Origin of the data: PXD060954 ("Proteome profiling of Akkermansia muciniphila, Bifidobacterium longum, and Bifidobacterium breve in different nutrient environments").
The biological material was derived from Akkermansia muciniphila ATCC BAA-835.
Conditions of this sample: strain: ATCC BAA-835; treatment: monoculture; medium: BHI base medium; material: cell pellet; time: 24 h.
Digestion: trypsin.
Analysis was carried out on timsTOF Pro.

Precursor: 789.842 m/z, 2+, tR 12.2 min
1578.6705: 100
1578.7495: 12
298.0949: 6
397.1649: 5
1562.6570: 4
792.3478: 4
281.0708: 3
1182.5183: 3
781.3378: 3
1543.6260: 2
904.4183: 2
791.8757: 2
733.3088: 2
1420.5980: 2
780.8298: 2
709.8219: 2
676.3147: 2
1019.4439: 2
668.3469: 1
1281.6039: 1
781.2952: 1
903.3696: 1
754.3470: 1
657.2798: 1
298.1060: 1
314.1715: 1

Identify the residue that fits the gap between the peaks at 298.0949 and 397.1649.
The peaks are 99.0700 apart, matching valine (V) with residue mass 99.0684.

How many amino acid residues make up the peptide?
It has 12 residues.

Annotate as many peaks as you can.
676.3147 y5; 904.4183 y7; 1019.4439 y8; 1182.5183 y9; 1281.6039 y10; 709.8219 y11 2+; 298.0949 b2; 397.1649 b3; 903.3696 b7; 780.8298 prec-H2O 2+; 781.3378 prec-NH3 2+; 1578.6705 prec

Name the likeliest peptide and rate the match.
C[Carbamidomethyl]HVYDIDNNC[Carbamidomethyl]LR
P(correct): 99%

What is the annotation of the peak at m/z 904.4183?
Ion y7 is the peak at m/z 904.4183: the last 7 residues (IDNNCLR), charge 1+.